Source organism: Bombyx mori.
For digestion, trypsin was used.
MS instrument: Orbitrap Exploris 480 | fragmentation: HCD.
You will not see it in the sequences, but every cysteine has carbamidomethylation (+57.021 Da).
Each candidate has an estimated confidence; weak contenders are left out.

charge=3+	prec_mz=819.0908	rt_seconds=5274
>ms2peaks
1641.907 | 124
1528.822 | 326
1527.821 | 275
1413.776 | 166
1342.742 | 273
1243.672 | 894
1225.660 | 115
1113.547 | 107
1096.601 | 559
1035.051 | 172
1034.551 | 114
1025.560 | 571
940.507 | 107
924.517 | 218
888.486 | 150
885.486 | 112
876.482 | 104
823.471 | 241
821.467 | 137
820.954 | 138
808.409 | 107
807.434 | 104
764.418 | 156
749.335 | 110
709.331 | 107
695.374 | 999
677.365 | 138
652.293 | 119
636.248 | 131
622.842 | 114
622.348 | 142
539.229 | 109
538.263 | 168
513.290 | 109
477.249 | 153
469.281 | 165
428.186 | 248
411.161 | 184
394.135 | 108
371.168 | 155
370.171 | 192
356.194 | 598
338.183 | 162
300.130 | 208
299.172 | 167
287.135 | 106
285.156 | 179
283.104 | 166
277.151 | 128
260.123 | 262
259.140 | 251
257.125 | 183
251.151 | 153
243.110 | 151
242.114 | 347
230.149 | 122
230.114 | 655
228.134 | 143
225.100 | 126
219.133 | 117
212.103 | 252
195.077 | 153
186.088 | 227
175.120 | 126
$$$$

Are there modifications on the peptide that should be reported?
No, none to report.

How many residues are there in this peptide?
A total of 23 residues.

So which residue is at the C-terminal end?
Leucine or isoleucine, L/I.

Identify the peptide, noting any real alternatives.
SATQGNQQINAVFATTKPEIHSL
Conf.: firm
Alternative assignments: n/a

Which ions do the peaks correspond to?
219.133 (y2), 356.194 (y3), 469.281 (y4), 695.374 (y6), 823.471 (y7), 924.517 (y8), 1025.560 (y9), 513.290 (y9++), 1096.601 (y10), 1243.672 (y11), 622.348 (y11++), 1342.742 (y12), 1413.776 (y13), 1527.821 (y14), 764.418 (y14++), 820.954 (y15++), 1034.551 (y19++), 260.123 (b3), 1113.547 (b11), 338.183 (y3-H2O), 677.365 (y6-H2O), 1225.660 (y11-H2O), 876.482 (y16-NH3++), 940.507 (y17-NH3++), 242.114 (b3-H2O), 370.171 (b4-H2O), 428.186 (b5-NH3), 186.088 (internal-QG), 212.103 (internal-TQ-H2O), 225.100 (internal-HS), 228.134 (internal-IN), 230.114 (internal-TQ), 230.149 (internal-TK), 243.110 (internal-NQ), 251.151 (internal-IH), 257.125 (internal-QQ), 285.156 (internal-NAV), 287.135 (internal-TQG), 299.172 (internal-INA), 300.130 (internal-QGN), 371.168 (internal-NQQ), 477.249 (internal-PEIH), 1035.051 (y19++ isotope), 1528.822 (y14 isotope)

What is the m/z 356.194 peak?
The signal at m/z 356.194 corresponds to y3, namely the last 3 residues (HSL), charge 1+.

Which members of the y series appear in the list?
y2, y3, y4, y6, y7, y8, y9, y10, y11, y12, y13, y14, y15 and y19.